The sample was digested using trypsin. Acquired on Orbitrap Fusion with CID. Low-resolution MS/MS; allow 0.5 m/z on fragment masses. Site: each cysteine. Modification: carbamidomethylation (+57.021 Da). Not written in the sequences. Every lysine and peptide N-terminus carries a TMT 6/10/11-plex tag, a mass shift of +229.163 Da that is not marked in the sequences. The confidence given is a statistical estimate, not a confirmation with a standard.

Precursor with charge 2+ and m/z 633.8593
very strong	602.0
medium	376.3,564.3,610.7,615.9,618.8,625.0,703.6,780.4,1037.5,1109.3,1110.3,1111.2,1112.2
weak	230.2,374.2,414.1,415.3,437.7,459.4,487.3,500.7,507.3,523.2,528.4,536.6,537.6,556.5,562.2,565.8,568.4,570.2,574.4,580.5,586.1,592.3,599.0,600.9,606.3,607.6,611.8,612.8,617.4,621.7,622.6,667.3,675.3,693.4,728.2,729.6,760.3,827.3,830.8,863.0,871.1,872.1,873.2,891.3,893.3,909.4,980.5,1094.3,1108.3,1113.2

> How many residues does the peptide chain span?
8 residues long.

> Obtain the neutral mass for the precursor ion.
Evaluating 2 × (m/z − 1.00728) gives 1265.704 Da.

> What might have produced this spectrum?
GSLSEGMK (0.99)

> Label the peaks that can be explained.
376.3 y1 +K
507.3 y2 +M
564.3 y3 +G
693.4 y4 +E
780.4 y5 +S
980.5 y7 +SL
374.2 b2 +GS
487.3 b3 +L
574.4 b4 +S
760.3 b6 +EG
459.4 a3
625.0 precursor-H2O^2

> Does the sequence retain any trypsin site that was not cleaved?
None present.